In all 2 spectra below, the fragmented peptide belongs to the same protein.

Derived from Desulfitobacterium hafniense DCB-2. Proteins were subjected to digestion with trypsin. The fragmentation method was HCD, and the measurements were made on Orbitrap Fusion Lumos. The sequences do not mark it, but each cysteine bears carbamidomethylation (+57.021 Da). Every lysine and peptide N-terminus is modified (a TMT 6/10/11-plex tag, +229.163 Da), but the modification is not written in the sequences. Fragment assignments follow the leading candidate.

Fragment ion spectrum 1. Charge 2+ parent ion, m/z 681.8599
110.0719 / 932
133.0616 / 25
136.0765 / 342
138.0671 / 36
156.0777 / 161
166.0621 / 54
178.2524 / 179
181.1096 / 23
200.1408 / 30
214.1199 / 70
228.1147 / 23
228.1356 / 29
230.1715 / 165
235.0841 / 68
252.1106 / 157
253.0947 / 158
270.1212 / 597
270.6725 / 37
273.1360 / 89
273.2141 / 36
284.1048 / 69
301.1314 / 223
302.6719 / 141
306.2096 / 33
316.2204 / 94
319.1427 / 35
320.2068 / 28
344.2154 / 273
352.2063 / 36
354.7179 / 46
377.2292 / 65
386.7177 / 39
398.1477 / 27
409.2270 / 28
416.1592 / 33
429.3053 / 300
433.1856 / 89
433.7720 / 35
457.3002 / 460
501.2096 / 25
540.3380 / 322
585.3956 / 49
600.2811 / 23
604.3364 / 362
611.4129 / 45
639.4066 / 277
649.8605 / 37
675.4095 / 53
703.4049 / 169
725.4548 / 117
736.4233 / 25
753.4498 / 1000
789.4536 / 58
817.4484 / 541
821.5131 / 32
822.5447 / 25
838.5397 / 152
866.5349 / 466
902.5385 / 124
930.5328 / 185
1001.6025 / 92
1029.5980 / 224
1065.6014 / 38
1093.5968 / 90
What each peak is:
- 133.0616: y(1) +N
- 270.1212: y(2) +H
- 433.1856: y(3) +Y
- 344.2154: b(1) +N
- 457.3002: b(2) +I
- 604.3364: b(3) +M[+15.9949]
- 703.4049: b(4) +V
- 817.4484: b(5) +N
- 930.5328: b(6) +I
- 1093.5968: b(7) +Y
- 252.1106: y(2)-H2O
- 253.0947: y(2)-NH3
- 416.1592: y(3)-NH3
- 540.3380: b(3)-CH4SO
- 639.4066: b(4)-CH4SO
- 753.4498: b(5)-CH4SO
- 866.5349: b(6)-CH4SO
- 1029.5980: b(7)-CH4SO
- 316.2204: a(1)
- 429.3053: a(2)
- 675.4095: a(4)
- 789.4536: a(5)
- 902.5385: a(6)
- 1065.6014: a(7)
- 649.8605: parent-CH4SO++
- 200.1408: NI-CO internal
- 214.1199: VN internal
- 228.1356: NI internal
- 273.1360: YH-CO internal
- 301.1314: YH internal
- 110.0719: immonium H
- 136.0765: immonium Y
- 230.1715: intact tag
Match: NIM[+15.9949]VNIYHN
Probability correct: 99%

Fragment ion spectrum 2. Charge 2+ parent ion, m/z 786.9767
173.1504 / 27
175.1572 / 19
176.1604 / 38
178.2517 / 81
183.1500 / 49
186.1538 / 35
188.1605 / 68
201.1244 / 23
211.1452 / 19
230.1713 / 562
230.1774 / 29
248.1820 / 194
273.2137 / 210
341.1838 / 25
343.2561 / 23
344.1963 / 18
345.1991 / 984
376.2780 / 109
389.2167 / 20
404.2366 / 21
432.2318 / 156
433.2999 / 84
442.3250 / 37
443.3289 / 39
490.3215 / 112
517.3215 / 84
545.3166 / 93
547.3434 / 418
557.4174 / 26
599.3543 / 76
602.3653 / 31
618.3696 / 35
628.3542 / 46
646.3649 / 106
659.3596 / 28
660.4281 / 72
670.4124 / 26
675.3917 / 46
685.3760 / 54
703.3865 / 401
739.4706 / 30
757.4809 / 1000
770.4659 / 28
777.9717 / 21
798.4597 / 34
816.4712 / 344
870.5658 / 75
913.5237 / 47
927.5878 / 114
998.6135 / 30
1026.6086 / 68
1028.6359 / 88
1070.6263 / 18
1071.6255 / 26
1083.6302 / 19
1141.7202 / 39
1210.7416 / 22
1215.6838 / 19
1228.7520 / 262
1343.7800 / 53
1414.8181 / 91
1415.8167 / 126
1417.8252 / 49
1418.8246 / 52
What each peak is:
- 376.2780: y(1) +K
- 433.2999: y(2) +G
- 490.3215: y(3) +G
- 547.3434: y(4) +G
- 660.4281: y(5) +I
- 757.4809: y(6) +P
- 870.5658: y(7) +L
- 927.5878: y(8) +G
- 1028.6359: y(9) +T
- 1141.7202: y(10) +L
- 1228.7520: y(11) +S
- 345.1991: b(1) +N[+0.9840]
- 432.2318: b(2) +S
- 545.3166: b(3) +L
- 646.3649: b(4) +T
- 703.3865: b(5) +G
- 816.4712: b(6) +L
- 913.5237: b(7) +P
- 1026.6086: b(8) +I
- 1083.6302: b(9) +G
- 1210.7416: y(11)-H2O
- 628.3542: b(4)-H2O
- 685.3760: b(5)-H2O
- 798.4597: b(6)-H2O
- 404.2366: a(2)
- 517.3215: a(3)
- 618.3696: a(4)
- 675.3917: a(5)
- 998.6135: a(8)
- 777.9717: parent-H2O++
- 183.1500: LP-CO internal
- 201.1244: SL internal
- 211.1452: LP internal
- 230.1713: intact tag
Match: N[+0.9840]SLTGLPIGGGK
Probability correct: 99%

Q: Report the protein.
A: Glutamate dehydrogenase (Dhaf_4852, B8G0B1).

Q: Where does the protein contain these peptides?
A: NSLTGLPIGGGK (114-125), NIMVNIYHN (400-408).

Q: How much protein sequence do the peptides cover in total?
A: 5% coverage, from 21 of 444 residues.